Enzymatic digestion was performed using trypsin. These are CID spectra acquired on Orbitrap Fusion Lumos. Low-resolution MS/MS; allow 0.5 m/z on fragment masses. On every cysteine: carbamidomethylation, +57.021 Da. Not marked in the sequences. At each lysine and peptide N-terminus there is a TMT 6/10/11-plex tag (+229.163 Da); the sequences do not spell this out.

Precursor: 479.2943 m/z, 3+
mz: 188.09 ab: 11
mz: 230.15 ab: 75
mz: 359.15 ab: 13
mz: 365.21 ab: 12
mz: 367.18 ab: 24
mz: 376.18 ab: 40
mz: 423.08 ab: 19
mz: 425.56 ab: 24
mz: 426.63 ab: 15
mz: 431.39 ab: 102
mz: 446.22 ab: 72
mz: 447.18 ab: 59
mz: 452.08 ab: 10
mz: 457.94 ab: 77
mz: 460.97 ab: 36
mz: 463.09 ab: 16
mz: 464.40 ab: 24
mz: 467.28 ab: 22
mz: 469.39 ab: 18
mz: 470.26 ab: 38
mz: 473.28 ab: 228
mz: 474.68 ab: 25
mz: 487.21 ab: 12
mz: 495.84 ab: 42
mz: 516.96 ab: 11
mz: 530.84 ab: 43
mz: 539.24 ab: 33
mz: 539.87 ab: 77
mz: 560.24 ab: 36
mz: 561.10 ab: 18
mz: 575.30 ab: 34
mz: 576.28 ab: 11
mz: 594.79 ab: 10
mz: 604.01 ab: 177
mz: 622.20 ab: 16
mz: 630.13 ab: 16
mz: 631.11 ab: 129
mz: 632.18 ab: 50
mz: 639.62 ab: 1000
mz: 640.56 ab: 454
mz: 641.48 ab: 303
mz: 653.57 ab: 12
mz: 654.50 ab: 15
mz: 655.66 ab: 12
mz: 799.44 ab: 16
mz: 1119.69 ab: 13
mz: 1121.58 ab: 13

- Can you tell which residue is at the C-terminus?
  That is lysine (K).

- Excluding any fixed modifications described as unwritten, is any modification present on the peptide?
  Modifications to report: none.

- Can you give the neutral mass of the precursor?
  1434.861 Da, obtained as 3 × (m/z − 1.00728).

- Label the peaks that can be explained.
  367.18 y(2)²⁺ | 376.18 y(1) | 431.39 y(4)²⁺ | 446.22 b(2) | 473.28 parent-H2O³⁺ | 495.84 y(5)²⁺ | 530.84 b(6)²⁺ | 560.24 y(6)²⁺ | 575.30 b(3) | 576.28 b(3) iso1

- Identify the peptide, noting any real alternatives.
  1. SEEGAKK [near certain]

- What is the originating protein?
  Small ArfGAP 1 (Smap1, A0ABK0L9X6), residues 396 to 402.